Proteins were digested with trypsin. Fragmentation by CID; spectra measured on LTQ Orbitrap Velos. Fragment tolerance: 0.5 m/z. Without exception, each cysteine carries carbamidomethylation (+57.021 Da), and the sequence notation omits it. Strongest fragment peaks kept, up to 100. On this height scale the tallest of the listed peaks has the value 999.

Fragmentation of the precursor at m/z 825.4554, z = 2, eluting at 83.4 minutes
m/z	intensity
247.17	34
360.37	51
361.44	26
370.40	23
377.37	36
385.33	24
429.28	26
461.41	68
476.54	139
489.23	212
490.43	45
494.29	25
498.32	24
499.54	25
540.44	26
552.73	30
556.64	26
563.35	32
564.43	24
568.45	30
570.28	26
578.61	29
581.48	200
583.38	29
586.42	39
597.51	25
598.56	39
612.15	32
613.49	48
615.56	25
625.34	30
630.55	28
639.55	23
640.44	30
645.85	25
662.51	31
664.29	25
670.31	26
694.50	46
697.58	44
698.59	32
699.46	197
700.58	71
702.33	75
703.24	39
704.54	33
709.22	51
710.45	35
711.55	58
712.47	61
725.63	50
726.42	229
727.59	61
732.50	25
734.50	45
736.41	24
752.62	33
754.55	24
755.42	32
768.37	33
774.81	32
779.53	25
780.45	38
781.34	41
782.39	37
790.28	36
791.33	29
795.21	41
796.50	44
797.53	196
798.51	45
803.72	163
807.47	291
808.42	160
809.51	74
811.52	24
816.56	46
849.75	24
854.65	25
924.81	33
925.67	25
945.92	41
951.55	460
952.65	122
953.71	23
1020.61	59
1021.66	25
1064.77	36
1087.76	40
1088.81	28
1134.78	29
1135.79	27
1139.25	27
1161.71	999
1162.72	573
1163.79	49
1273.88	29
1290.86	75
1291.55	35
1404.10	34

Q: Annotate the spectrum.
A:
377.37: y3 +TTR
563.35: y5 +SV
726.42: y6 +Y
797.53: y7 +A
951.55: y9 +PG
1161.71: y11 +PL
581.48: y11²⁺
247.17: b2 +FV
360.37: b3 +L
489.23: b4 +E
586.42: b5 +P
699.46: b6 +L
796.50: b7 +P
1087.76: b10 +GAY
780.45: y7-NH3
568.45: b5-H2O
461.41: a4
476.54: y9²⁺ or y4
700.58: b6 isotope
727.59: y6 isotope
798.51: y7 isotope
952.65: y9 isotope
1088.81: b10 isotope
1162.72: y11 isotope

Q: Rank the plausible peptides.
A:
  FVLEPLPGAYSVTTR	0.90

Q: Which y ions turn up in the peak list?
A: y3, y5, y6, y7, y9 and y11.

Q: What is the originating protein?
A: Lipoprotein (MXAN_2270, Q1DA32), residues 427 to 441.

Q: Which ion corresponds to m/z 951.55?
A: m/z 951.55 corresponds to y9, i.e. the last 9 residues (PGAYSVTTR), charge 1+.

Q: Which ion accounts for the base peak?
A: It is y11 at m/z 1161.71: the last 11 residues (PLPGAYSVTTR), charge 1+.